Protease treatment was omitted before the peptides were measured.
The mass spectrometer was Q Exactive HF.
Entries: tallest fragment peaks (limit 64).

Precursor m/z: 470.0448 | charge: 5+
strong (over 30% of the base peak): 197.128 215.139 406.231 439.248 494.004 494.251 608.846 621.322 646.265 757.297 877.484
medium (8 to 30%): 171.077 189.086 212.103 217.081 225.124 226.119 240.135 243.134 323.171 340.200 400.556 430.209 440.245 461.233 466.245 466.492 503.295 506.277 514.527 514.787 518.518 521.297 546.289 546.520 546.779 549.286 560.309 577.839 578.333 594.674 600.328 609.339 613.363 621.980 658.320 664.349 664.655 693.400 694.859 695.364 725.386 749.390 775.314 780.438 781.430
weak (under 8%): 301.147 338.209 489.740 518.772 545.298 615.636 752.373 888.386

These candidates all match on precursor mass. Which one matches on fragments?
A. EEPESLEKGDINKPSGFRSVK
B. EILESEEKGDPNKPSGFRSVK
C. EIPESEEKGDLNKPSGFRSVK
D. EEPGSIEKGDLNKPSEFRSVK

Candidate B, EILESEEKGDPNKPSGFRSVK. Matched fragment ions of the b and y series: 7 for A, 13 for B, 7 for C and 1 for D.

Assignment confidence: almost certain
Peaks accounted for: 189.086 is int ES-CO, 212.103 is int PN, 215.139 is a2, 217.081 is int ES, 225.124 is b2-H2O, 243.134 is b2, 338.209 is b3-H2O, 340.200 is int PNK, 406.231 is y11 3+, 439.248 is y8 2+, 503.295 is y9 2+, 506.277 is y14 3+, 549.286 is y15 3+, 560.309 is y10 2+, 600.328 is y11-NH3 2+, 608.846 is y11 2+, 621.322 is y17 3+, 693.400 is y6, 694.859 is y13 2+, 695.364 is y13 2+ 13C, 780.438 is y7, 877.484 is y8